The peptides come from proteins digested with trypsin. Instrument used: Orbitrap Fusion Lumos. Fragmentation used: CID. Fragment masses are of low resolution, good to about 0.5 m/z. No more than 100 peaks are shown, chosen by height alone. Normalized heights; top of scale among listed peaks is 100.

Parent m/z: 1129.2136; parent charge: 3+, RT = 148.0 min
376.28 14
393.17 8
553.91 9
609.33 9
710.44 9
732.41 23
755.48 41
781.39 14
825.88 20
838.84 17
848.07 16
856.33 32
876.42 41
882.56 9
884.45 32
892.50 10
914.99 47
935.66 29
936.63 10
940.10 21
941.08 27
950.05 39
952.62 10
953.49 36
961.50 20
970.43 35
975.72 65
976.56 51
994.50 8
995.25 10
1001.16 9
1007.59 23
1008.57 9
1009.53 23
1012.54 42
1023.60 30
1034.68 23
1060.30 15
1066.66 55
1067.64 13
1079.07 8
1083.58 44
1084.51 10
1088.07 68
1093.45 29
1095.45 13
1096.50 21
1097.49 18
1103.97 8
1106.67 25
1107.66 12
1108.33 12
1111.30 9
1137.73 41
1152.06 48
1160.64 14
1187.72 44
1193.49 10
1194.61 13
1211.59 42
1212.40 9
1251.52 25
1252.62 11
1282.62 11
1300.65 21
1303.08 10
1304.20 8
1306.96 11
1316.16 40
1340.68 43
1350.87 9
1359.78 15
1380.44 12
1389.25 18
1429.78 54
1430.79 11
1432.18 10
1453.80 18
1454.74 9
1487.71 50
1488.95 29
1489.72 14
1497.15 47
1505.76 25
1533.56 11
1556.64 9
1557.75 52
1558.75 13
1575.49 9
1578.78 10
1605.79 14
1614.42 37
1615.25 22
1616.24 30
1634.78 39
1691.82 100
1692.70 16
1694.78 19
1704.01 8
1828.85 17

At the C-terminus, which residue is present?
Lysine, written K.

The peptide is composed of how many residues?
25 residues long.

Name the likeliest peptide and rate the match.
(tmt)-YSETATAIAYEQHGFFEQAQESYEK(tmt)
Est. probability: 99%

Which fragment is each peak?
  376.28 y1
  393.17 b1
  609.33 b3
  710.44 b4
  755.48 y4
  781.39 b5
  848.07 b13^2
  876.42 b14^2
  882.56 b6
  884.45 y5
  914.99 y13^2
  941.08 b15-H2O^2
  950.05 b15^2
  953.49 b7
  994.50 y6-H2O
  1012.54 y6
  1023.60 b16^2
  1034.68 y15-H2O^2
  1066.66 b8
  1067.64 b8 13C
  1079.07 b17-H2O^2
  1083.58 y7
  1084.51 y7 13C
  1088.07 b17^2
  1137.73 b9
  1152.06 b18^2
  1160.64 y17^2
  1187.72 b19^2
  1194.61 y8-NH3
  1211.59 y8
  1212.40 y8 13C
  1251.52 b20^2
  1300.65 b10
  1303.08 y20^2
  1316.16 b21^2
  1340.68 y9
  1350.87 b22-H2O^2
  1359.78 b22^2
  1389.25 y22^2
  1429.78 b11
  1430.79 b11 13C
  1432.18 b23-H2O^2
  1453.80 y23^2
  1487.71 y10
  1497.15 y24^2
  1505.76 b24^2
  1557.75 b12
  1558.75 b12 13C
  1634.78 y11
  1691.82 y12
  1692.70 y12 13C
  1694.78 b13
  1828.85 y13